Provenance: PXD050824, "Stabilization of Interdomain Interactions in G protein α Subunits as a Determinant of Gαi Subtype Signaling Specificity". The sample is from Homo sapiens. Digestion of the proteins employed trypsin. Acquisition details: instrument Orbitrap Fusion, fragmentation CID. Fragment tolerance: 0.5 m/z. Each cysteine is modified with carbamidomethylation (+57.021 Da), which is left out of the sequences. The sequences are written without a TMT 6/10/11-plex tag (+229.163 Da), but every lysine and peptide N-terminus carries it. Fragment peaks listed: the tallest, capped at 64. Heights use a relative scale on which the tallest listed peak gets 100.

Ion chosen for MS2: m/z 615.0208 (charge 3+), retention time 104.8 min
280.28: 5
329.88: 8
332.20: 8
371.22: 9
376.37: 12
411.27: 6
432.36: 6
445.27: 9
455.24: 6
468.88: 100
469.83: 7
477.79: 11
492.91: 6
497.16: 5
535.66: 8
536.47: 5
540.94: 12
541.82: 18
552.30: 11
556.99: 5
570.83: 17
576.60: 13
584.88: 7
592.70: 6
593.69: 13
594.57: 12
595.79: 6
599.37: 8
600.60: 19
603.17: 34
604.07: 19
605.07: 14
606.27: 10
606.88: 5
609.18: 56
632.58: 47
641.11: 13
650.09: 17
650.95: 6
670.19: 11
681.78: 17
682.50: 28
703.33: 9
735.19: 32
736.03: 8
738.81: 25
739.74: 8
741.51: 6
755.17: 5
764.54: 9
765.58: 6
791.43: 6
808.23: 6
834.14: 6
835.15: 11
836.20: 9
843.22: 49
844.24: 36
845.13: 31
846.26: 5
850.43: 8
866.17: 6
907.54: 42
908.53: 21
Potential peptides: {"KAYDGFASIGISR": "99%"}
PTMs: only the fixed ones
Precursor mass error: +0.0 ppm
Matched intensity: 41%
Precursor neutral mass: 1842.041 Da
Stretches of unproven order: K1-A2
Peak assignments: 329.88 (b2++); 411.27 (b3++); 432.36 (y4+); 468.88 (b4++); 570.83 (b6++); 593.69 (y11++); 609.18 (prec-H2O+++); 632.58 (y6+); 650.09 (b8++); 703.33 (y7+); 735.19 (b10++); 791.43 (b11++); 835.15 (b12++); 850.43 (y8+); 907.54 (y9+); 908.53 (y9+ M+1)